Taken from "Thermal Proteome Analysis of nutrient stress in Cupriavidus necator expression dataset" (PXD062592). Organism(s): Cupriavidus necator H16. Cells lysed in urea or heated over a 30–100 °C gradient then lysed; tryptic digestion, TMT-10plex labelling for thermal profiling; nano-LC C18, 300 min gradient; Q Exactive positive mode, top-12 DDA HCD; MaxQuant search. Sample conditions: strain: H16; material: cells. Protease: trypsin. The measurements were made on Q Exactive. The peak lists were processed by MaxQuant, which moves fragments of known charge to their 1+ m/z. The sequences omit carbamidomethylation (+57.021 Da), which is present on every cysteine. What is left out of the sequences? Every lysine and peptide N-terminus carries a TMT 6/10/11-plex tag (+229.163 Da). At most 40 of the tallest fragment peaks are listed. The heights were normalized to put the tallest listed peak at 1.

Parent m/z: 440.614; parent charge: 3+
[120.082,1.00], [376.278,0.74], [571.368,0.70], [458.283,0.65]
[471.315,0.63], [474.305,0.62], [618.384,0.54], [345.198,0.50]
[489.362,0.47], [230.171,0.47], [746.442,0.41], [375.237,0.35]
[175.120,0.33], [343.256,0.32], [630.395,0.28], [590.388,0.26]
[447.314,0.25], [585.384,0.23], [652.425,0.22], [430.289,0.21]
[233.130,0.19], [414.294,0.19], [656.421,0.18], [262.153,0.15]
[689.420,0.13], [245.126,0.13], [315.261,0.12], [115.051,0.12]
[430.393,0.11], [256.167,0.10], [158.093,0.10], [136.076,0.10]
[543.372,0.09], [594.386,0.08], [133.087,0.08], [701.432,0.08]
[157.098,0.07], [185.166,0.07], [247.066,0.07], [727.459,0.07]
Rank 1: DLLPYLK (confidence 0.45); alternatively DLLPYIK (confidence 0.45)
These differ only by I and L, which have the same mass.
Explained peaks (top candidate): 136.08: imm Y, 230.17: tag ion, 345.20: b1, 376.28: y1, 430.29: a2, 458.28: b2, 489.36: y2, 543.37: a3, 571.37: b3, 652.43: y3